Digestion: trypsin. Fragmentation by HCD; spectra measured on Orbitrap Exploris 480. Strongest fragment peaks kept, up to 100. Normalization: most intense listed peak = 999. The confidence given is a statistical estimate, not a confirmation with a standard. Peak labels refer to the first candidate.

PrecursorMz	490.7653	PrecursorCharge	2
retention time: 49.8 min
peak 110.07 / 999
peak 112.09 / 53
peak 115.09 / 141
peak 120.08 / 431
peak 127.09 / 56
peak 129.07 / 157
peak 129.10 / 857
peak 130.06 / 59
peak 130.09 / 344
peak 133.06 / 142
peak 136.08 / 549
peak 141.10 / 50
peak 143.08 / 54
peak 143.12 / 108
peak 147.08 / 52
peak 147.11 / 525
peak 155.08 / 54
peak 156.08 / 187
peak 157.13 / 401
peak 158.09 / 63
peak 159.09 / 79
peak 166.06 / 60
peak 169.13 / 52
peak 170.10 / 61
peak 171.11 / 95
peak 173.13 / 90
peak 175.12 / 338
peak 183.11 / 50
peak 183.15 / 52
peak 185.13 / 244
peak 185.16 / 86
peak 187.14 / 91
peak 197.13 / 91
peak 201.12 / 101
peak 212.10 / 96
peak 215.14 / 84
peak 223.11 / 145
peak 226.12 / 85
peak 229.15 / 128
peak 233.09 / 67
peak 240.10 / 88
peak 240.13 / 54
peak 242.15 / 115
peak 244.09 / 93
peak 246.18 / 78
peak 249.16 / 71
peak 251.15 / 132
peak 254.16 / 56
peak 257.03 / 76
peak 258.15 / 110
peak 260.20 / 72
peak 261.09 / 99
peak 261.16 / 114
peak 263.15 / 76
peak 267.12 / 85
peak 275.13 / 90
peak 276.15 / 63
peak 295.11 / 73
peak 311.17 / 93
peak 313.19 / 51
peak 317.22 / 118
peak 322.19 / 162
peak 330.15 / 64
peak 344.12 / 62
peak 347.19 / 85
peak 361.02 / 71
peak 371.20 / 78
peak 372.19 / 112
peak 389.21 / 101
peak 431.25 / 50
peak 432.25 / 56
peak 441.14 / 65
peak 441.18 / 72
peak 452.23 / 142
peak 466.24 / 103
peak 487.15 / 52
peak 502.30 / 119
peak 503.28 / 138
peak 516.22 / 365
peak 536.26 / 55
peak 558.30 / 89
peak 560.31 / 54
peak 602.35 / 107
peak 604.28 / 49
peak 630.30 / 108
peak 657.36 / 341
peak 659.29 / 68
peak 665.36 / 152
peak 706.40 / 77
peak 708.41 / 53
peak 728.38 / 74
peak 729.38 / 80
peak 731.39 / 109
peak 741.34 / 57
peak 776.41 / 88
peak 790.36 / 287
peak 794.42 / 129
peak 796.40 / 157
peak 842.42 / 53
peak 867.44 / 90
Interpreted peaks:
m/z 147.11: y1 +K
m/z 261.16: y2 +N
m/z 389.21: y3 +Q
m/z 502.30: y4 +I
m/z 665.36: y5 +Y
m/z 796.40: y6 +M
m/z 867.44: y7 +A
m/z 185.13: b2 +LA
m/z 129.10: y1-H2O
m/z 130.09: y1-NH3
m/z 371.20: y3-H2O
m/z 372.19: y3-NH3
m/z 157.13: a2
m/z 536.26: internal MYIQ
m/z 136.08: immonium Y
Candidate peptides:
#1 LAMYIQNK 0.99
Modified residues: none; Monoisotopic mass: 979.5161 Da; Mass error: -0.0 ppm; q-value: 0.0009